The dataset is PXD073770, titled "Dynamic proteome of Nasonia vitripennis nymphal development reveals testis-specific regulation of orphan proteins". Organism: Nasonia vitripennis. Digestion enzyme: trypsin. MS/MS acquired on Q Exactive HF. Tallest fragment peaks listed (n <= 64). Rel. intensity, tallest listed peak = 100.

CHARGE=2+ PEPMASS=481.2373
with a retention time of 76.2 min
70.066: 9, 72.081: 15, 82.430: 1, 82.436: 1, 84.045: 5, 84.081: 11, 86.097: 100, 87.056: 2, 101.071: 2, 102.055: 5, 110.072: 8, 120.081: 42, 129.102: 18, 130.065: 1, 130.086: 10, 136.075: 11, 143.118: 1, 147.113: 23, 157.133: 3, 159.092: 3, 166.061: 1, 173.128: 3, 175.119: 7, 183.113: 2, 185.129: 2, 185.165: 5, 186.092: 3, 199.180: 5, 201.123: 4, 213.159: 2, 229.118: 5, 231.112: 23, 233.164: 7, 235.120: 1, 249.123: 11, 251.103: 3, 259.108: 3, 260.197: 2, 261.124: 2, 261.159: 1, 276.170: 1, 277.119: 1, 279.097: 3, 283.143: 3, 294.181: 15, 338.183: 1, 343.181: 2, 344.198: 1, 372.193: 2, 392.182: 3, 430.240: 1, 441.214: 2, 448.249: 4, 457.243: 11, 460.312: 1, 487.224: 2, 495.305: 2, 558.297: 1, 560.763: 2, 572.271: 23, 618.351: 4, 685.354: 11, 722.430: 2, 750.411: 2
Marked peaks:
m/z 84.045: imm(E-H2O)
m/z 84.081: imm(K-NH3)
m/z 86.097: imm(L/I)
m/z 102.055: a(1)+
m/z 120.081: imm(F)
m/z 129.102: y(1)-H2O+
m/z 130.086: y(1)-NH3+
m/z 136.075: imm(Y)
m/z 147.113: y(1)+
m/z 201.123: int. LD-CO
m/z 229.118: int. LD
m/z 233.164: int. FL-CO
m/z 249.123: a(2)+
m/z 251.103: int. DY-CO
m/z 259.108: b(2)-H2O+
m/z 261.159: int. FL
m/z 276.170: y(2)-H2O+
m/z 277.119: b(2)+
m/z 279.097: int. DY
m/z 294.181: y(2)+
m/z 343.181: y(5)++
m/z 372.193: b(3)-H2O+
m/z 392.182: int. LDY
m/z 457.243: y(3)+
m/z 572.271: y(4)+
m/z 685.354: y(5)+
Candidate peptides:
1. EFLDYFK	confident, 99%
Mods: none
Monoisotopic mass: 960.4593 Da
Error: +0.8 ppm
Intensity explained: 71%
Cleavages seen: 5 of 6
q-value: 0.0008
Organism: Nasonia vitripennis
Precursor neutral mass: 960.460 Da
Stretches of unproven order: E1-F2